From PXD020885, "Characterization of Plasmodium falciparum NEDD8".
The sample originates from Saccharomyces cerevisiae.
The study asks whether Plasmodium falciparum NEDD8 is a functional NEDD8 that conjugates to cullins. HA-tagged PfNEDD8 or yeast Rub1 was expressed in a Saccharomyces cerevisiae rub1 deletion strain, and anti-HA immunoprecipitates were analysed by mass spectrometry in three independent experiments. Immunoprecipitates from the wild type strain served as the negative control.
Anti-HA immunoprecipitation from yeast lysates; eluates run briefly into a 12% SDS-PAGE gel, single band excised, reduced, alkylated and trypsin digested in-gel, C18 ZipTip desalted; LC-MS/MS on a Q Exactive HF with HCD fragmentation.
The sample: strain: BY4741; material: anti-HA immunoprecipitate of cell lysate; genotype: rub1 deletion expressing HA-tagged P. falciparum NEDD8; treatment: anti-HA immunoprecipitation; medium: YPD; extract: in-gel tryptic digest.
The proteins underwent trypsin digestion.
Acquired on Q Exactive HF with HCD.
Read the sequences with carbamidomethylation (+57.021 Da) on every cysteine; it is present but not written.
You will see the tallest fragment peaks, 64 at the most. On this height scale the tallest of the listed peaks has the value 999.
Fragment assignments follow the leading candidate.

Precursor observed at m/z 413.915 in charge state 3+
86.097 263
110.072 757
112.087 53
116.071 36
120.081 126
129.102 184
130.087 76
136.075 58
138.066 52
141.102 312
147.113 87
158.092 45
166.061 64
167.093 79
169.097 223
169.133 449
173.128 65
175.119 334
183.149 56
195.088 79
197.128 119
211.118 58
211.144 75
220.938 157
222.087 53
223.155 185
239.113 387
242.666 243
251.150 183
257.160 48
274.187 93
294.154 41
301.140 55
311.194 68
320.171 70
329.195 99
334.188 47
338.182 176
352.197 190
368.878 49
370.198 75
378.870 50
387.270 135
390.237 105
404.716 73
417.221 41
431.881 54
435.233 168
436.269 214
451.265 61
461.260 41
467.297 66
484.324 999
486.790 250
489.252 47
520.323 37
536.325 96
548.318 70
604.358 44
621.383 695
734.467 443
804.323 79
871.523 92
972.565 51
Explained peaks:
y1	175.119
y2	274.187
y3	387.270
y4	484.324
y4 2+	242.666
y5	621.383
y5 2+	311.194
y6	734.467
y7	871.523
y7 2+	436.269
y8	972.565
y8 2+	486.790
y9 2+	536.325
y10 3+	390.237
b2	169.097
y1-NH3	158.092
y2-NH3	257.160
y4-NH3	467.297
y5-NH3	604.358
a2	141.102
int(PV-CO)	169.133
int(PL-CO)	183.149
int(PV)	197.128
int(TH-CO)	211.118
int(PL)	211.144
int(HI-CO)	223.155
int(TH)	239.113
int(HI)	251.150
int(VTH-H2O)	320.171
int(THI-H2O)	334.188
int(VTH)	338.182
int(THI)	352.197
int(PVTH)	435.233
int(VTHI)	451.265
int(PVTHI)	548.318
imm L/I	86.097
imm H	110.072
imm R-NH3	112.087
Best match: APVTHIHPLVR (99%)
Modifications: none; Elemental formula: C57H94N18O13; Monoisotopic mass: 1238.7248 Da; Share of listed intensity explained: 81%; Cleavages seen: 10 of 10; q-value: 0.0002; Protein's organism: Saccharomyces cerevisiae; Observed mass: 1238.723 Da; Order taken from the database: none